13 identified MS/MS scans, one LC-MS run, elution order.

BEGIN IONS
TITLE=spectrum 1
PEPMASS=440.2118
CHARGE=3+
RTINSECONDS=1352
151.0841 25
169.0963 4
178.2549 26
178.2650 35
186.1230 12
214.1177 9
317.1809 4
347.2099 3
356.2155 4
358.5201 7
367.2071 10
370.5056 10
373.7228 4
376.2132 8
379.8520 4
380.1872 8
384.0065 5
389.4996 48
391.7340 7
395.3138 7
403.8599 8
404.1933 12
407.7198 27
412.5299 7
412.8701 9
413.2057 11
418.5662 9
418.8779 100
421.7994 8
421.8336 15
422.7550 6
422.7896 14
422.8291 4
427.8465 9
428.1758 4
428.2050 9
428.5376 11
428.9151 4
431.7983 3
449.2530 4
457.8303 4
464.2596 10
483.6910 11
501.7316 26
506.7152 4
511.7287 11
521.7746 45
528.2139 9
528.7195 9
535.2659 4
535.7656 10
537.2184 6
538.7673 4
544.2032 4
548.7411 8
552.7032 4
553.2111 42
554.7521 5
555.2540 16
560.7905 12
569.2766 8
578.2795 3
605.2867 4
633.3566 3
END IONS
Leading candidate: M[Oxidation]EDIPGRGHKY, good, 90%
Peaks accounted for: precursor-CH4SO^3 (418.8779); y(9)^2 (521.7746); y(7)^2 (407.7198); y(8)^2 (464.2596); b(10)^2 (569.2766)

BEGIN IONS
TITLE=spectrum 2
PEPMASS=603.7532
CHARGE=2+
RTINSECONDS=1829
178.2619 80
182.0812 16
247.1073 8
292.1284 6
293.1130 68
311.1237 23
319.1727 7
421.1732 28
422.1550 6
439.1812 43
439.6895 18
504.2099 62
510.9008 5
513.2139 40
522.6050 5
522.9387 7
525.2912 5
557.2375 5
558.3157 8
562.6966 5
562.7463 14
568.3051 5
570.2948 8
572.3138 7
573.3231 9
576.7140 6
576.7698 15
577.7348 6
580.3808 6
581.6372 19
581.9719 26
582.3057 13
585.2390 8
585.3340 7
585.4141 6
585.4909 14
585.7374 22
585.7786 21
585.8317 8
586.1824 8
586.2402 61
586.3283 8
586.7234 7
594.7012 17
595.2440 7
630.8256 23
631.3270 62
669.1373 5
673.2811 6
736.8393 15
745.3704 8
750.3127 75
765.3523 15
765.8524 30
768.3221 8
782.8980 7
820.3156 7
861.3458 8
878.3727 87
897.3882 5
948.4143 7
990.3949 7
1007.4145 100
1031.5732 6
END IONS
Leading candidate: EEKM[Oxidation]AYQEY, firm, 99%
Peaks accounted for: b(8)-H2O (1007.4145); b(7)-H2O (878.3727); b(6)-H2O (750.3127); y(2)-H2O (293.1130); b(8)-H2O^2 (504.2099); y(3) (439.1812); b(8)^2 (513.2139); y(3)-H2O (421.1732); y(2) (311.1237); b(7)-H2O^2 (439.6895); y(1) (182.0812); b(6) (768.3221); precursor-NH3^2 (595.2440); y(7) (948.4143); y(6) (820.3156); y(3)-NH3 (422.1550); int YQ (292.1284); y(5) (673.2811)

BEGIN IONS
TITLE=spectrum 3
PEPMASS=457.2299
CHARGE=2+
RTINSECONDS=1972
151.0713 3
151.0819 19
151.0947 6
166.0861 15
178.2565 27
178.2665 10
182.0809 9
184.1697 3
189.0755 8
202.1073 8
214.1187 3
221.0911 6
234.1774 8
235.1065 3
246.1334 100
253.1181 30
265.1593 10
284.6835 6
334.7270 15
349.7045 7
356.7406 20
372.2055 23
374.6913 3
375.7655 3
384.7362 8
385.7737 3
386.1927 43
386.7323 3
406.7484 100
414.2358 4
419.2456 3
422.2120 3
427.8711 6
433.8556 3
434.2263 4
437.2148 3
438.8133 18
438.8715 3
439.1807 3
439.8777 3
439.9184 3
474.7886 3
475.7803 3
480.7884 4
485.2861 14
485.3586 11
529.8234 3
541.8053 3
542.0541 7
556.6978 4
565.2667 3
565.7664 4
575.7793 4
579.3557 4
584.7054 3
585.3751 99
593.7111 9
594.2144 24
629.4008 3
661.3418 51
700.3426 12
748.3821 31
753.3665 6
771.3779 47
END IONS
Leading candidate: AAAGRAYSF, firm, 99%
Peaks accounted for: b(7) (661.3418); y(7) (771.3779); y(7)^2 (386.1927); y(2) (253.1181); y(1) (166.0861); y(6) (700.3426); y(7)-H2O (753.3665); y(2)-H2O (235.1065); b(3) (214.1187); b(8)^2 (374.6913)

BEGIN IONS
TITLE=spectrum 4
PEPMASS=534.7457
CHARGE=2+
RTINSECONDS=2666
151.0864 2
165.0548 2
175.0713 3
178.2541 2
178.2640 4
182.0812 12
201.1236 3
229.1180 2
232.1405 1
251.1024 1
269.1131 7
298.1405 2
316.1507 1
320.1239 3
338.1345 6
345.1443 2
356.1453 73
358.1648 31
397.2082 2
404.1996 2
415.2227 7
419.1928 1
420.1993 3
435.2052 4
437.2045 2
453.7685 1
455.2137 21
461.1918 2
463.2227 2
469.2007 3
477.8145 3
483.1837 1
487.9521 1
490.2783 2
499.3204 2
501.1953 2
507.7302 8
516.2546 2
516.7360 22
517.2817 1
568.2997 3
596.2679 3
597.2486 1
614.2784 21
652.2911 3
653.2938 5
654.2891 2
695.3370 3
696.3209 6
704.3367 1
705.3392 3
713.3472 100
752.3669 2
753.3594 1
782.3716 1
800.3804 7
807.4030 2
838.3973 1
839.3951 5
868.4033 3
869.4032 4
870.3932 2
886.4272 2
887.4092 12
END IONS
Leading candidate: EENQIVSSY, firm, 99%
Peaks accounted for: b(6) (713.3472); y(3) (356.1453); y(4) (455.2137); b(5) (614.2784); b(8) (887.4092); y(1) (182.0812); b(7) (800.3804); y(2) (269.1131); b(6)-NH3 (696.3209); y(3)-H2O (338.1345); b(8)-H2O (869.4032); b(6)-H2O (695.3370); b(5)-H2O (596.2679); y(5) (568.2997); int SS (175.0713); a(3) (345.1443); b(4) (501.1953); y(4)-H2O (437.2045); b(5)-NH3 (597.2486); b(4)-H2O (483.1837); y(2)-H2O (251.1024); b(7)-H2O (782.3716)

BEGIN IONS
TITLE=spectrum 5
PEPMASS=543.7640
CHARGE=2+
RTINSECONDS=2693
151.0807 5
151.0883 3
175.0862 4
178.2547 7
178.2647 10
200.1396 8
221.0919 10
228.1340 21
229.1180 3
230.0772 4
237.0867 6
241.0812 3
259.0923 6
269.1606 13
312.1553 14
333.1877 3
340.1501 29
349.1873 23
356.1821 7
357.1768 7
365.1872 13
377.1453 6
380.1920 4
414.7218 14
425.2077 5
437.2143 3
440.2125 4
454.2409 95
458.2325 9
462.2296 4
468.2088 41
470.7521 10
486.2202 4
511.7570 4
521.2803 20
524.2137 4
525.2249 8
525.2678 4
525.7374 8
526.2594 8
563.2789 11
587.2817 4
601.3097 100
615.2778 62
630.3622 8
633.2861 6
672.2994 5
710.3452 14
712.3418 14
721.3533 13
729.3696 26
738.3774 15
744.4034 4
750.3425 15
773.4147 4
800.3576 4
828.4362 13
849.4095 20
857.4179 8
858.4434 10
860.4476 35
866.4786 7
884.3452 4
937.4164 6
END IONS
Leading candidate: EEVQFGQHL, firm, 99%
Peaks accounted for: y(5) (601.3097); y(4) (454.2409); b(5)-H2O (615.2778); b(4)-H2O (468.2088); b(3)-H2O (340.1501); y(6) (729.3696); int VQ (228.1340); y(7)^2 (414.7218); y(6)-NH3 (712.3418); y(7) (828.4362); y(6)^2 (365.1872); y(2) (269.1606); int VQ-CO (200.1396); int EVQ (357.1768); b(2) (259.0923); b(5) (633.2861); b(8)-H2O (937.4164); b(6)-H2O (672.2994); b(7)-H2O (800.3576); b(4) (486.2202); y(3)-NH3 (380.1920); int EV (229.1180); y(4)-NH3 (437.2143); b(2)-H2O (241.0812)

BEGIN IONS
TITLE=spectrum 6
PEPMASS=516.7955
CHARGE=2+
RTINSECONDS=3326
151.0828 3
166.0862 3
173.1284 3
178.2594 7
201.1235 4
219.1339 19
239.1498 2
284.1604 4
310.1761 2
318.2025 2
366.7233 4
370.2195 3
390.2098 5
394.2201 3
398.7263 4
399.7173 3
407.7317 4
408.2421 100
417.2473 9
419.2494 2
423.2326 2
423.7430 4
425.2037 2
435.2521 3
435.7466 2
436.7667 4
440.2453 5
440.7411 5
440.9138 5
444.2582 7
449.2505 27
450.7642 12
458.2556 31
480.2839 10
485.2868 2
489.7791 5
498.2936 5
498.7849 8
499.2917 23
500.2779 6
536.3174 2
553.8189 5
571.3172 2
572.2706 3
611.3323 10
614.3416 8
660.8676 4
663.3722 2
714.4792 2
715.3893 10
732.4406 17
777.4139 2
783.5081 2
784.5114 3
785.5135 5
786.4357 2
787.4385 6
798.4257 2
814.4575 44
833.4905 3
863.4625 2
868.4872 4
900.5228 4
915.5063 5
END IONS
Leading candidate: VRNPFTVTV, firm, 99%
Peaks accounted for: b(7) (814.4575); b(8)^2 (458.2556); b(8)-H2O^2 (449.2505); y(2) (219.1339); b(6) (715.3893); b(5) (614.3416); b(8) (915.5063); b(7)^2 (407.7317); y(2)-H2O (201.1235); b(7)-H2O^2 (398.7263); b(3) (370.2195); y(3) (318.2025); y(6) (663.3722); y(4) (419.2494); y(7) (777.4139); b(2)-NH3 (239.1498)
Looks chimeric with: ISTPVIRTF (2+), giving y(1) (166.0862); y(3) (423.2326); b(5) (498.2936); y(4) (536.3174); y(6) (732.4406); y(7) (833.4905)

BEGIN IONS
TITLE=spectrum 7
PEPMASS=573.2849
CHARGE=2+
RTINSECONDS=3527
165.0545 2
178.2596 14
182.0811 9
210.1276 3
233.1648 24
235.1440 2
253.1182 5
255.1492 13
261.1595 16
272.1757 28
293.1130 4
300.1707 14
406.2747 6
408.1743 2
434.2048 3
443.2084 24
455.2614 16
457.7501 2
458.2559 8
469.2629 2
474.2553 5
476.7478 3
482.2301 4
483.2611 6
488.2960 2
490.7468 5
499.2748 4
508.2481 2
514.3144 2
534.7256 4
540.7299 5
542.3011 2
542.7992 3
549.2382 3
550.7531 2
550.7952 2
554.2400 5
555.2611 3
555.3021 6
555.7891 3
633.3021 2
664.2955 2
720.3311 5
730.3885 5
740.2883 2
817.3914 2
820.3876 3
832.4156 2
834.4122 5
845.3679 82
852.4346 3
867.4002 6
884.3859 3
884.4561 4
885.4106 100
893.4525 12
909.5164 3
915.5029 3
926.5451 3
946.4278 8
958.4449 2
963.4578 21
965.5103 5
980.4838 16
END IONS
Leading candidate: FLPRTDYSF, firm, 99%
Peaks accounted for: y(7) (885.4106); a(2) (233.1648); y(7)^2 (443.2084); b(8)-NH3 (963.4578); b(2) (261.1595); b(8) (980.4838); b(7) (893.4525); y(7)-H2O (867.4002); y(2) (253.1182); b(6) (730.3885); b(8)^2 (490.7468); int PRTDYS (720.3311); b(8)-NH3^2 (482.2301); y(7)-H2O^2 (434.2048); b(4) (514.3144); int PRTDY (633.3021)

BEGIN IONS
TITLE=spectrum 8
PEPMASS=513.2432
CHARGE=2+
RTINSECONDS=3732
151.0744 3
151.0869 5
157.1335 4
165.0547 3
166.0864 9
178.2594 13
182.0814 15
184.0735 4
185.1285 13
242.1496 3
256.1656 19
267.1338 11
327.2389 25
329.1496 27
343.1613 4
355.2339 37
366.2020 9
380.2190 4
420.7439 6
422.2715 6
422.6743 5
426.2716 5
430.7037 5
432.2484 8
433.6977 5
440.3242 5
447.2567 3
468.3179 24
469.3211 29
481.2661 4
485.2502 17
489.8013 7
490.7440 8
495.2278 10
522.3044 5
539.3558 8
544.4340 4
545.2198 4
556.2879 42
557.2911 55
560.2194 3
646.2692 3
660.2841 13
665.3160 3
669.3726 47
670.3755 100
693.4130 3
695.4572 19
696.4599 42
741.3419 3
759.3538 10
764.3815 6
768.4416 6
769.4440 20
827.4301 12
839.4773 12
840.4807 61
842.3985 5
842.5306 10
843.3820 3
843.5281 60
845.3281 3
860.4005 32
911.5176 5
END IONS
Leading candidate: NEVDSTLTF, good, 90%
Peaks accounted for: b(8) (860.4005); y(2) (267.1338); b(7) (759.3538); y(1) (166.0864); y(7)-H2O (764.3815); y(3) (380.2190); b(5) (545.2198); y(4) (481.2661); b(3) (343.1613); y(6)-H2O (665.3160); b(6) (646.2692); b(7)-H2O (741.3419); b(8)-NH3 (843.3820)
Looks chimeric with: IAAVIARFY (2+), giving y(1) (182.0814); b(2) (185.1285); b(3) (256.1656); y(2) (329.1496); b(4) (355.2339); b(5) (468.3179); y(3) (485.2502); b(6) (539.3558); y(4) (556.2879); y(5) (669.3726); b(7) (695.4572); y(6) (768.4416); y(7) (839.4773); b(8) (842.5306)

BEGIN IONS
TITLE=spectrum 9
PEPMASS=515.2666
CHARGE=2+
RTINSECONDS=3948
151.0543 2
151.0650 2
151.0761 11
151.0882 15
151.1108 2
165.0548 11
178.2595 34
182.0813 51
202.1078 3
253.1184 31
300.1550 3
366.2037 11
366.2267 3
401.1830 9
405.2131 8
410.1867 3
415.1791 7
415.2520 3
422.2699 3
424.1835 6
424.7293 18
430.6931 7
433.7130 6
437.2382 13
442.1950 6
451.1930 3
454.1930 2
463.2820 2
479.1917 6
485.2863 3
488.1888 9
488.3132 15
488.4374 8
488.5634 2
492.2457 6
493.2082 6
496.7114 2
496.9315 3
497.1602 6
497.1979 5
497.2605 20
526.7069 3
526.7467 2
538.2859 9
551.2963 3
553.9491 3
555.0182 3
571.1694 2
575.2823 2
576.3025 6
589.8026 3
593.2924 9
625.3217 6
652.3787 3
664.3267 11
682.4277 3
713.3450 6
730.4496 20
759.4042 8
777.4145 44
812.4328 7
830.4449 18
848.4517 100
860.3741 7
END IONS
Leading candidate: YQLSTALAY, firm, 98%
Peaks accounted for: b(8) (848.4517); y(1) (182.0813); b(7) (777.4145); y(2) (253.1184); b(8)-H2O (830.4449); y(4) (437.2382); b(6) (664.3267); y(3) (366.2037); y(5) (538.2859); b(5) (593.2924); b(3) (405.2131); b(7)-H2O (759.4042); y(6) (625.3217); b(4) (492.2457); b(5)-H2O (575.2823)

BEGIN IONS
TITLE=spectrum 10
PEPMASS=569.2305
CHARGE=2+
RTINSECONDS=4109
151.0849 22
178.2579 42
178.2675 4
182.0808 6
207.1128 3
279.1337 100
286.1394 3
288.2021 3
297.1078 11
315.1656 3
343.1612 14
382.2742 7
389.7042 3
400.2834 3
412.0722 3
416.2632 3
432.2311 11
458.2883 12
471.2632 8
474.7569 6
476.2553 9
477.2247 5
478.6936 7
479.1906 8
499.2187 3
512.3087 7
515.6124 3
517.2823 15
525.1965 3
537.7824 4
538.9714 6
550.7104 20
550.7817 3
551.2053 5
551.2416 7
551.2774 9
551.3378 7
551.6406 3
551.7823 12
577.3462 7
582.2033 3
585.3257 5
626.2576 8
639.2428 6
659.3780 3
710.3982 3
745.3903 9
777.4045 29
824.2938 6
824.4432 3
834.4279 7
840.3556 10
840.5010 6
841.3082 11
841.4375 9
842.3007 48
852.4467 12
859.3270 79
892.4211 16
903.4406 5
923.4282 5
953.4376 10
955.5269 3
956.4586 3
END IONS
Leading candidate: FFDDNGYPY, firm, 99%
Peaks accounted for: y(2) (279.1337); b(7) (859.3270); b(7)-NH3 (842.3007); b(7)-H2O (841.3082); y(1) (182.0808); b(5) (639.2428); y(4) (499.2187); b(4) (525.1965)

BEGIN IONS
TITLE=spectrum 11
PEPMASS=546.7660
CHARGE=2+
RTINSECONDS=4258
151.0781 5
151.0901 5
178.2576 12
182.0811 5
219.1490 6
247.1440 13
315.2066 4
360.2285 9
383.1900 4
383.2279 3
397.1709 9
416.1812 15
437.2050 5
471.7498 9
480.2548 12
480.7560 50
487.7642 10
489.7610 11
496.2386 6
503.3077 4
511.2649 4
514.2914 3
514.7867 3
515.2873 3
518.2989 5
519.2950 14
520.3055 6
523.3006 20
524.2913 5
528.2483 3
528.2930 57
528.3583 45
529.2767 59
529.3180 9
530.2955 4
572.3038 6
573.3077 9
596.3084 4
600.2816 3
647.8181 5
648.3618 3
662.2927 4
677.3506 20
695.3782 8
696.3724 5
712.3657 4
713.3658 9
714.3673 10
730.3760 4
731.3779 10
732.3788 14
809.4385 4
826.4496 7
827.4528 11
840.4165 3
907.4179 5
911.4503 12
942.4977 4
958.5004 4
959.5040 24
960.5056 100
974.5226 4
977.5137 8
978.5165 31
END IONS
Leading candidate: TLLEGYYAY, good, 90%
Peaks accounted for: b(6) (677.3506); y(3) (416.1812); b(8) (911.4503); y(1) (182.0811); b(7) (840.4165); b(5) (514.2914)

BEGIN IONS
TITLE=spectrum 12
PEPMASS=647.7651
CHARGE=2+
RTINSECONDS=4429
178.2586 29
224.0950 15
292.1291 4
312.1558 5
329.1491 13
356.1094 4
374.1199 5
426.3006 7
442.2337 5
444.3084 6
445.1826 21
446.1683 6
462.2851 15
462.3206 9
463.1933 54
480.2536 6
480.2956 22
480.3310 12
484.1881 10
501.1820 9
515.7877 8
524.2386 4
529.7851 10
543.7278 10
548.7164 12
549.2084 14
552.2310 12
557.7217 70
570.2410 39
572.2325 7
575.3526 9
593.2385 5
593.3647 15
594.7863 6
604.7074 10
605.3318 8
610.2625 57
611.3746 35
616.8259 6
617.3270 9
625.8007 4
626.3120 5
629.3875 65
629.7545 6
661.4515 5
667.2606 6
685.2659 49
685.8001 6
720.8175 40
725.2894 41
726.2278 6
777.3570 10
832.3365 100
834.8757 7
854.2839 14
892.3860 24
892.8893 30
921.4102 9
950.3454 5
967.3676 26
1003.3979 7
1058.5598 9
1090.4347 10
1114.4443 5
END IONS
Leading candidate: EEDPVDFGNSW, firm, 99%
Peaks accounted for: b(7) (832.3365); y(5) (610.2625); y(4) (463.1933); b(6) (685.2659); y(6) (725.2894); b(5) (570.2410); y(4)-H2O (445.1826); b(5)-H2O (552.2310); b(10) (1090.4347); y(8) (921.4102); b(9) (1003.3979); b(6)-H2O (667.2606); y(4)-NH3 (446.1683); int DPV (312.1558); y(5)-NH3 (593.2385); b(3) (374.1199); y(2) (292.1291); b(3)-H2O (356.1094)

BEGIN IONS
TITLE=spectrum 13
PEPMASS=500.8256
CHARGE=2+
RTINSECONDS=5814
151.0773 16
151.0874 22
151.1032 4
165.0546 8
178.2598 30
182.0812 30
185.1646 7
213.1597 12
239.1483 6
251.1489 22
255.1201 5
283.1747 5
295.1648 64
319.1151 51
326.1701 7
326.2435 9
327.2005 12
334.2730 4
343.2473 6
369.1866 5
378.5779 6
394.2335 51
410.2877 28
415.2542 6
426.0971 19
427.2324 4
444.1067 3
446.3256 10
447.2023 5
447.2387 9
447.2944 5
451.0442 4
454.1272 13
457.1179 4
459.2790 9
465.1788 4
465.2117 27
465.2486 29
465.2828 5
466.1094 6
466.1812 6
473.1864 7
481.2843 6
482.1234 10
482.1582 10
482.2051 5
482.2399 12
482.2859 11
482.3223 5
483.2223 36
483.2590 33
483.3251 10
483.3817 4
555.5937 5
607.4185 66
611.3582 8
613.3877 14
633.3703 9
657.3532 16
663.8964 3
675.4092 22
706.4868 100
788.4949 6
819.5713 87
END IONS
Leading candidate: VILPLAVLY, firm, 98%
Peaks accounted for: b(7) (706.4868); b(8) (819.5713); b(6) (607.4185); y(2) (295.1648); y(3) (394.2335); y(1) (182.0812); y(6) (675.4092); b(2) (213.1597); b(3) (326.2435); a(2) (185.1646); y(7) (788.4949)

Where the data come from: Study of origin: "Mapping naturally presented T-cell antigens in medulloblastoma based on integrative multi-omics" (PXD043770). Sample source (organism): Homo sapiens. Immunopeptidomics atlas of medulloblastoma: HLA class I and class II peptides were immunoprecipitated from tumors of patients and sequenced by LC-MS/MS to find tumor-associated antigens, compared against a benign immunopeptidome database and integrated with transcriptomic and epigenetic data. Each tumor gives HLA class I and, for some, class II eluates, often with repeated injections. Recorded for this sample: material: brain tumor tissue; clinical group: medulloblastoma; extract: HLA class I immunoprecipitation (W6/32). Data were acquired on peptides that had not been treated with a protease. Which instrument and fragmentation? Orbitrap Fusion Lumos and CID.